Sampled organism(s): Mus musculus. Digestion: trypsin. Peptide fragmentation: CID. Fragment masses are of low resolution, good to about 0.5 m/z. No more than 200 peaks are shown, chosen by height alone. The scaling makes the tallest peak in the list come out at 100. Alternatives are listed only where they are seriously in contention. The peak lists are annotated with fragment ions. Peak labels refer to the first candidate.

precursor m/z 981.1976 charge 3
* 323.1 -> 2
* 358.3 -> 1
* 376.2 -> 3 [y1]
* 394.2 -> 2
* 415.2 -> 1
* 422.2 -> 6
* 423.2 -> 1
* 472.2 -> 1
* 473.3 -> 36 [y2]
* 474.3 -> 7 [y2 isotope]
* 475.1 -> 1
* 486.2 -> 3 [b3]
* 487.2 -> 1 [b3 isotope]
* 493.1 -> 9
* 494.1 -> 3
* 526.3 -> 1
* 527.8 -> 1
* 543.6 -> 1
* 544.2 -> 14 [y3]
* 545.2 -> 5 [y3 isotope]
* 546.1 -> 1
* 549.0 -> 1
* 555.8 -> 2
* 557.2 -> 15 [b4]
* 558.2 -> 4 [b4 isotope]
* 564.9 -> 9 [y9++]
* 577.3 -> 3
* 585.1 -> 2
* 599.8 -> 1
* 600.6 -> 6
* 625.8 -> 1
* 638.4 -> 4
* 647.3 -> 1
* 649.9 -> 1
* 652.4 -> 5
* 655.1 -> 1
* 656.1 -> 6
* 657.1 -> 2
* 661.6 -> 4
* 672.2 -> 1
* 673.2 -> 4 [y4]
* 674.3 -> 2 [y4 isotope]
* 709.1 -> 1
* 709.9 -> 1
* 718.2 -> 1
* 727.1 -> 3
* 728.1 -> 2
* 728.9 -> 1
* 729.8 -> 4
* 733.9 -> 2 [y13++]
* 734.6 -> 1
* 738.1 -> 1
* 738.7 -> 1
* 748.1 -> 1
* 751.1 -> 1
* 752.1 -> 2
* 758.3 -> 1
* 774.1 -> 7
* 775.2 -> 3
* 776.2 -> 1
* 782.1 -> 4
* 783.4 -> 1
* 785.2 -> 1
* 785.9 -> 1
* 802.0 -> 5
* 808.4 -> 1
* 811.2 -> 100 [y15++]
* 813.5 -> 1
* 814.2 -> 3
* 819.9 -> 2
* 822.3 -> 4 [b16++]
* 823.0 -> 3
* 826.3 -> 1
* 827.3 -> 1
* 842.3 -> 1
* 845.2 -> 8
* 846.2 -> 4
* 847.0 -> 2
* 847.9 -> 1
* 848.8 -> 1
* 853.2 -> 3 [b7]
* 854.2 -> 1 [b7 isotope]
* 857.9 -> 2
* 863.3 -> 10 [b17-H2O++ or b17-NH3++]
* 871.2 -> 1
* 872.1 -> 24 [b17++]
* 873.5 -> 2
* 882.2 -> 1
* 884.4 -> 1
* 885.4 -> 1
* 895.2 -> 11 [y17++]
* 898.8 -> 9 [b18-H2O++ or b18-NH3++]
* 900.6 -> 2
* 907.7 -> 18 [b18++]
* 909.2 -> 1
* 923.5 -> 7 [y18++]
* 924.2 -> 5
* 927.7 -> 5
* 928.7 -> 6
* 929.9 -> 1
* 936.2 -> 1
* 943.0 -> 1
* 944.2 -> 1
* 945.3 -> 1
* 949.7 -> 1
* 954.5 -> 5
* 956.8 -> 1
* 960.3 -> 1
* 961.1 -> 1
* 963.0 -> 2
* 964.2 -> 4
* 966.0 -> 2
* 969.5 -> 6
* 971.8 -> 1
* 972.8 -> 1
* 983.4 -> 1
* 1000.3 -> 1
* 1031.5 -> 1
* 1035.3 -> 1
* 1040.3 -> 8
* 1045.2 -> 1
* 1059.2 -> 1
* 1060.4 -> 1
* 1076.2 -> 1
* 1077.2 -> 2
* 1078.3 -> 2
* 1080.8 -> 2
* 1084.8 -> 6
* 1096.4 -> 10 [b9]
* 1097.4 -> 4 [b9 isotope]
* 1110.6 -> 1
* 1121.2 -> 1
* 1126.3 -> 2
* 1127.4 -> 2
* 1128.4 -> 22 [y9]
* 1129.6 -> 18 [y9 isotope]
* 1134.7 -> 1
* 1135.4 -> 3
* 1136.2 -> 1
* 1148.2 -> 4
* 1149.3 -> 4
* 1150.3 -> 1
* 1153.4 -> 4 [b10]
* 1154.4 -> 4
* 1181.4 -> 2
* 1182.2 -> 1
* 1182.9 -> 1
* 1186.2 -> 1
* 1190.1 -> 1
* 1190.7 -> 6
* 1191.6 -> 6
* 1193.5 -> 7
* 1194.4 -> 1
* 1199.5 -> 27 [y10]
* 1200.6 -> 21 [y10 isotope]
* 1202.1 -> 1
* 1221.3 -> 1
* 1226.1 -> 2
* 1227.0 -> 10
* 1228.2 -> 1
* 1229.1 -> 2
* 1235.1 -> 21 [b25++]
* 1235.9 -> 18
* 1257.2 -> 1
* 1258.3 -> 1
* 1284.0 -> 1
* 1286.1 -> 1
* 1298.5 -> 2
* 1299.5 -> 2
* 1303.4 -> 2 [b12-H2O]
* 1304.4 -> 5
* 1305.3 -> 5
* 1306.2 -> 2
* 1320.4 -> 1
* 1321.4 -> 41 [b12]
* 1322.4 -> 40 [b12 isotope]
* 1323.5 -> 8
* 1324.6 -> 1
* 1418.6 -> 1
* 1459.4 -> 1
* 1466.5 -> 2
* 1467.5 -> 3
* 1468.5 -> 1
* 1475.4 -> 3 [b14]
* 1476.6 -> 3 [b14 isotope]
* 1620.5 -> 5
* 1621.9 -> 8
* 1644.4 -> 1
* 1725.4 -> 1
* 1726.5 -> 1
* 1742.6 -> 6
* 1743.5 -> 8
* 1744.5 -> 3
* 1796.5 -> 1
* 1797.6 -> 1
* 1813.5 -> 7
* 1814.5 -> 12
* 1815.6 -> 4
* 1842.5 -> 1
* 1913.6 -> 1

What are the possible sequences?
(tmt)-QGAAPQAENGPAPGPAVAPSVATEAPK(tmt) (99%)

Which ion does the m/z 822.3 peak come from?
m/z 822.3 is due to b16++, that is, the first 16 residues (QGAAPQAENGPAPGPA), charge 2+.

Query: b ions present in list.
b3, b4, b7, b9, b10, b12, b14, b16, b17, b18 and b25.

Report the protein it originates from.
Spliceosome associated factor 3, U4/U6 recycling protein (Sart3, Q9JLI8), residues 923 to 949.